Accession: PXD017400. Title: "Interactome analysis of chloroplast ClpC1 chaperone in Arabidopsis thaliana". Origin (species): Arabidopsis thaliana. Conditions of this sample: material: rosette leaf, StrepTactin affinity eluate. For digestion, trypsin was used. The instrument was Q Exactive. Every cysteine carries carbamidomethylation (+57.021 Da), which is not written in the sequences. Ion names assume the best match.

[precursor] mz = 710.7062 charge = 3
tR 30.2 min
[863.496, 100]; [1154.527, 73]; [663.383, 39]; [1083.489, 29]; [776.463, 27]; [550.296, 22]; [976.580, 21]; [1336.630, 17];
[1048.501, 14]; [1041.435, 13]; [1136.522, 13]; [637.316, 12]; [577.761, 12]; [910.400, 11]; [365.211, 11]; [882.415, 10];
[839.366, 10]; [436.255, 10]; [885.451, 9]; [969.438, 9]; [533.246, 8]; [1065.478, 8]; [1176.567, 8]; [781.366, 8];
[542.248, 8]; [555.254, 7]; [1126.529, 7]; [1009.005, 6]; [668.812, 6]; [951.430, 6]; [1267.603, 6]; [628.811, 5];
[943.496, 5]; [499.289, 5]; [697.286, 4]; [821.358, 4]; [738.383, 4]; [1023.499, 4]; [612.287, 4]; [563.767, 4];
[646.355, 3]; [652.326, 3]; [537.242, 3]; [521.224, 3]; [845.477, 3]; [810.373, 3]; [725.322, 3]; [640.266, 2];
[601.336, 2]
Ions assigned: 436.255: y4, 550.296: y5, 663.383: y6, 776.463: y7, 863.496: y8, 976.580: y9, 943.496: y18 2+, 1009.005: y19 2+, 652.326: b6, 781.366: b7, 882.415: b8, 969.438: b9, 1083.489: b10, 542.248: b10 2+, 1154.527: b11, 577.761: b11 2+, 1267.603: b12, 646.355: y6-NH3, 845.477: y8-H2O, 951.430: b9-H2O, 1065.478: b10-H2O, 533.246: b10-H2O 2+, 1136.522: b11-H2O, 1336.630: b13-H2O, 668.812: b13-H2O 2+, 1126.529: a11
Best hit: IMNVGHETSNALSLINAFAK (very strong)
Modifications: none; Molecular formula: C93H152N26O29S; Theoretical neutral mass: 2129.0939 Da; Precursor neutral mass: 2129.097 Da; Residues whose order the peaks leave open: N3-H6, A17-K20